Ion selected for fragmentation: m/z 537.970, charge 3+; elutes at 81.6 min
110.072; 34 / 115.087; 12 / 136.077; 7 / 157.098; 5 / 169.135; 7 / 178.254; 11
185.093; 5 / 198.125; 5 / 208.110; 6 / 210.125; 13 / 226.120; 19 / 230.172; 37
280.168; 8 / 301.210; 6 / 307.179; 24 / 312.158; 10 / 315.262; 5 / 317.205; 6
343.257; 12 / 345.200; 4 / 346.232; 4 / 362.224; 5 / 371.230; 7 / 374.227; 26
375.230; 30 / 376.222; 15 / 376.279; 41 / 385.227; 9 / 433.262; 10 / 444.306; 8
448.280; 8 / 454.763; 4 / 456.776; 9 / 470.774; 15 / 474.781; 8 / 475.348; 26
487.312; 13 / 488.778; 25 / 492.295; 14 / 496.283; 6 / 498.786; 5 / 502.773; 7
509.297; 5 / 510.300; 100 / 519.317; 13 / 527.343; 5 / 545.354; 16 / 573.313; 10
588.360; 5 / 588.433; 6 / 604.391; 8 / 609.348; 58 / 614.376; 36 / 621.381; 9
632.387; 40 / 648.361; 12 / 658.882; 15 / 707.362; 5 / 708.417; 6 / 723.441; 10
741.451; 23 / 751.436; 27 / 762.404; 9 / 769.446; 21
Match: (tmt)-AFAENM(ox)DLVK(tmt)
Conf.: very likely, 90%
Modified residues: a TMT 6/10/11-plex tag on the N-terminus, oxidation on M6 and a TMT 6/10/11-plex tag on K10; Formula: C66[13C]8H120N14[15N]2O21S; Calculated monoisotopic mass: 1610.8744 Da; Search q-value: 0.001; Precursor neutral mass: 1610.888 Da; Order not shown by the fragments: M6-D7
Fragment assignments: 230.172 tag ion, 301.210 b1, 376.279 y1, 448.280 b2, 475.348 y2, 519.317 b3, 588.433 y3, 648.361 b4, 762.404 b5

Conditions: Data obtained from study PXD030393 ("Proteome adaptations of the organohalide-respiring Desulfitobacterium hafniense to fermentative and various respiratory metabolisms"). The sample was prepared from Desulfitobacterium hafniense DCB-2. Sample conditions: strain: DCB-2; material: cells; extract: OFF-Gel peptide fraction; fraction: 02. The proteins were cleaved with trypsin. Mass spectrometer Orbitrap Fusion Lumos, fragmentation HCD.